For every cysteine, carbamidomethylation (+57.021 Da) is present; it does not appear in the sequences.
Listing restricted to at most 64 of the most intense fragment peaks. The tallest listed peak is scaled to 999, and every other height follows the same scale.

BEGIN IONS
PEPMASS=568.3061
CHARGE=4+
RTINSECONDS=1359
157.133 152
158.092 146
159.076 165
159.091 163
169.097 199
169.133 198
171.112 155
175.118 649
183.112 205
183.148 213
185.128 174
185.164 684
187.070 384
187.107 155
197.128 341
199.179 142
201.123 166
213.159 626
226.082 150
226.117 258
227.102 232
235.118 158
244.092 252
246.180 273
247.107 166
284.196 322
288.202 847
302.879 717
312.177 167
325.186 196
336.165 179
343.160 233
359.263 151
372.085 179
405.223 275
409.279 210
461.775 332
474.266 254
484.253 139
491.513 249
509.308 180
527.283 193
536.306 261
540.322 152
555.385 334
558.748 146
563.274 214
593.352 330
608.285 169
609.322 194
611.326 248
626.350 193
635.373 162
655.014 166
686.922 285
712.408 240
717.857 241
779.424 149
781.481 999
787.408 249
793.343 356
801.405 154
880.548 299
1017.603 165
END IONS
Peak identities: 781.481: y7, 185.164: a2, 213.159: b2, 555.385: y5, 593.352: y11²⁺, 284.196: b3, 880.548: y8, 405.223: internal PAHV, 246.180: y2, 536.306: internal PEPVL, 787.408: y15²⁺, 343.160: internal VNE, 409.279: internal PVLV, 609.322: b6-NH3, 626.350: b6, 509.308: y9²⁺, 1017.603: y9, 635.373: internal PEPVLV, 359.263: y3
Leading candidate: VLAVNEAGESDPAHVPEPVLVK
Estimated confidence: 99%
Mods: none; Elemental formula: C101H164N26O33; Explained intensity: 36%; Backbone bonds with an ion: 11 of 21; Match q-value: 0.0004; Protein: Titin (Ttn, A2ASS6); Protein's organism: Mus musculus; Residues whose order the peaks leave open: V1-L2, V4-E6, G8-D11, P12-A13, P16-E17, P18-V19, V21-K22

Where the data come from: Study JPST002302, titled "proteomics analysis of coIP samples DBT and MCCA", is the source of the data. Biological source: Mus musculus. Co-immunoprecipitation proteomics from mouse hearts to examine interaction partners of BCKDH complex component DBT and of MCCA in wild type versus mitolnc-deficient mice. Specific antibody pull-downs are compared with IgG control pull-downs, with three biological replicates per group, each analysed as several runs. Recorded for this sample: genotype: wild type; treatment: anti-MCCA antibody pull-down. Cleaved with trypsin. Data were collected with HCD fragmentation on Q Exactive.